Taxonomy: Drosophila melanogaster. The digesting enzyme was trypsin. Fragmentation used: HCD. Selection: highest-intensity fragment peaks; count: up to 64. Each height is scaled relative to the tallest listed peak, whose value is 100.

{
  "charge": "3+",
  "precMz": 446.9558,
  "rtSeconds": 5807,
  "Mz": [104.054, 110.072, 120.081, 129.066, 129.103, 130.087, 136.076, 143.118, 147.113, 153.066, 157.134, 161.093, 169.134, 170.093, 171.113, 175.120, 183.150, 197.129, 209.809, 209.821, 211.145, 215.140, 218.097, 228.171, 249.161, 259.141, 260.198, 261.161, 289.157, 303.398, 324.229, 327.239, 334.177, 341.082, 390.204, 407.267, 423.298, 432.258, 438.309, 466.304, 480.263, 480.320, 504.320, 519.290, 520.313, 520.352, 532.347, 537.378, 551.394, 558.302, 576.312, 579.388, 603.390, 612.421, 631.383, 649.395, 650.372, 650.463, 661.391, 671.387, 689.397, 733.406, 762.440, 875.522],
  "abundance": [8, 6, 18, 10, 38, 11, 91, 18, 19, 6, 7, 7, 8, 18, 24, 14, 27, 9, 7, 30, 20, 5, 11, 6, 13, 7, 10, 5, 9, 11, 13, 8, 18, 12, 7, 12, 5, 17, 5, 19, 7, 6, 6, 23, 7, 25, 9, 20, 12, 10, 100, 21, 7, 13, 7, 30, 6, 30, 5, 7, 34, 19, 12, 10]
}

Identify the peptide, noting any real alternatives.
1. VKVPLIIGSGVTR (confident)

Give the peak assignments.
175.120 (y(1)) | 211.145 (b(2)-NH3) | 228.171 (b(2)) | 259.141 (y(2)-NH3) | 324.229 (PLI internal) | 327.239 (b(3)) | 407.267 (b(4)-NH3) | 423.298 (VPLI internal) | 432.258 (y(4)) | 438.309 (KVPL internal) | 519.290 (y(5)) | 520.352 (b(5)-NH3) | 532.347 (b(11)++) | 537.378 (b(5)) | 558.302 (y(6)-H2O) | 576.312 (y(6)) | 650.463 (b(6)) | 671.387 (y(7)-H2O) | 689.397 (y(7))

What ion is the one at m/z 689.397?
The annotation at m/z 689.397 is y(7), which stands for the last 7 residues (IGSGVTR), charge 1+.